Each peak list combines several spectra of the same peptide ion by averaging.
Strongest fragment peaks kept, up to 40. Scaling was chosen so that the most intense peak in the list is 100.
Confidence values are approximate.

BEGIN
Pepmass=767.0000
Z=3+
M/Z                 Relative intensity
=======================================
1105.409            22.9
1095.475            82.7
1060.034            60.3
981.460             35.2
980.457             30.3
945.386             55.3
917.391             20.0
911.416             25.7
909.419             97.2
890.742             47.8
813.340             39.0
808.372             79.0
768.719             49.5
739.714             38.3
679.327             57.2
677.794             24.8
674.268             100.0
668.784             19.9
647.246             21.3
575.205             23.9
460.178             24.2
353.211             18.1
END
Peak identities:
674.268	b6
909.419	y7
1095.475	y9
808.372	y6
679.327	y5
945.386	b9
813.340	y14(2+)
981.460	y8+i
980.457	y8
677.794	y11(2+)
460.178	b4
575.205	b5
1105.409	b10
917.391	a9
668.784	y11-H2O(2+)
Leading candidate: GEIC[Carbamidomethyl]DVN[Deamidated]GVC[Carbamidomethyl]VDATEDELFR
Probability: 99%
Lower-ranked matches: nothing close
Formula: C94H147N25O38S2
Intensity explained: 73%
Cleavages seen: 10 of 19
Protein: ATP synthase subunit gamma, chloroplastic (P0C1M0)
Taxon: Zea mays

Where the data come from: Species of origin: Zea mays. Fragmented by CID.